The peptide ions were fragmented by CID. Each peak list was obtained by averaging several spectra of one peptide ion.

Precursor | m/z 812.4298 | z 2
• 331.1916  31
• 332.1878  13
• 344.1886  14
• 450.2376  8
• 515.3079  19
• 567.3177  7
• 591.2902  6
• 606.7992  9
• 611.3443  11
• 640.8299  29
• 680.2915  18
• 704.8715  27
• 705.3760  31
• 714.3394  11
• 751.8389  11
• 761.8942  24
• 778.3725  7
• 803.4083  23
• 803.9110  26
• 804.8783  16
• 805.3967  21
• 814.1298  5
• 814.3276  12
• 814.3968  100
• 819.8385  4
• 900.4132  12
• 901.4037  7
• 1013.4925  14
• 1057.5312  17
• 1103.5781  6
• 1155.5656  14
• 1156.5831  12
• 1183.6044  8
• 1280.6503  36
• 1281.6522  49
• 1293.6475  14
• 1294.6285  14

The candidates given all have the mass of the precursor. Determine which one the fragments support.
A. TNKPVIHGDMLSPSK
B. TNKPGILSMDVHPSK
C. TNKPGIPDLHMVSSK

The answer is B.

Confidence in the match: very high, 99%
Fragment ions: 331.1916 y3, 567.3177 y5, 900.4132 y8, 1013.4925 y9, 1183.6044 y11, 1280.6503 y12, 640.8299 y12 2+, 704.8715 y13 2+, 761.8942 y14 2+, 344.1886 b3, 611.3443 b6, 1057.5312 b10, 1156.5831 b11, 1293.6475 b12, 450.2376 y4-H2O, 803.4083 precursor-H2O 2+, 803.9110 precursor-NH3 2+, 705.3760 y13 2+ isotope, 901.4037 y8 isotope, 1281.6522 y12 isotope